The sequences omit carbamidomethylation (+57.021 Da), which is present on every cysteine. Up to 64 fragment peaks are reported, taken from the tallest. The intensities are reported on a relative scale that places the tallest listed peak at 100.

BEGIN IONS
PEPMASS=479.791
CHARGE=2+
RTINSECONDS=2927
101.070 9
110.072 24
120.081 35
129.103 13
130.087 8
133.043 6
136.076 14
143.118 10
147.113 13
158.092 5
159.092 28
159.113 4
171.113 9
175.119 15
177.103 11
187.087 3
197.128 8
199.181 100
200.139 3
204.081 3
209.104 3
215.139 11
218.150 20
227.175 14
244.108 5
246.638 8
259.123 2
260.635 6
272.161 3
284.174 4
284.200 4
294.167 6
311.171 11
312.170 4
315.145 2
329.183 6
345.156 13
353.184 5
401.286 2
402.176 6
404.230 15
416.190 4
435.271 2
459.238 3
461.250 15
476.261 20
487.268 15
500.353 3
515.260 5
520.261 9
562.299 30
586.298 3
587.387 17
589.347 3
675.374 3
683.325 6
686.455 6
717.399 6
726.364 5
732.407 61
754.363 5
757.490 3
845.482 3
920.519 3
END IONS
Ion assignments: {"147.113": "y1", "218.150": "y2", "404.230": "y3", "461.250": "y4", "562.299": "y5", "732.407": "y7", "845.482": "y8", "227.175": "b2", "284.200": "b3", "129.103": "y1-H2O", "130.087": "y1-NH3", "200.139": "y2-H2O", "199.181": "a2", "143.118": "int. IG-CO", "171.113": "int. IG", "197.128": "int. IT-H2O", "215.139": "int. IT", "244.108": "int. GW", "272.161": "int. GIT", "315.145": "int. GWA", "329.183": "int. GITG", "345.156": "int. TGW", "416.190": "int. TGWA", "159.092": "imm(W)"}
Ranked matches:
1. LIGITGWAK (99%)
Formula: C46H75N11O11; Calculated monoisotopic mass: 957.5648 Da; Intensity explained: 57%; Bond coverage: 8 of 8; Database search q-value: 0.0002; Order not fixed by the main ion series: none
Likely also present: RHPEYAVSVLLR (3+), giving y1 175.119, b2 294.167, y3 401.286, y4 500.353, b4 520.261, y5 587.387, b5 683.325, y6 686.455, b6 754.363, y7 757.490

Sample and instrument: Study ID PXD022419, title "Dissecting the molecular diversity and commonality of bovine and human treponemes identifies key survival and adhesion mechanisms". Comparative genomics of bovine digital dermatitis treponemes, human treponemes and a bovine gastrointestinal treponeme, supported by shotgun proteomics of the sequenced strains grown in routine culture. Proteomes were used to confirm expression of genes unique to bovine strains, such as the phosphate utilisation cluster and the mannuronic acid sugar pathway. Sample conditions: organism: Treponema pedis; material: cell pellet. For digestion, trypsin was used. The instrument was Q Exactive.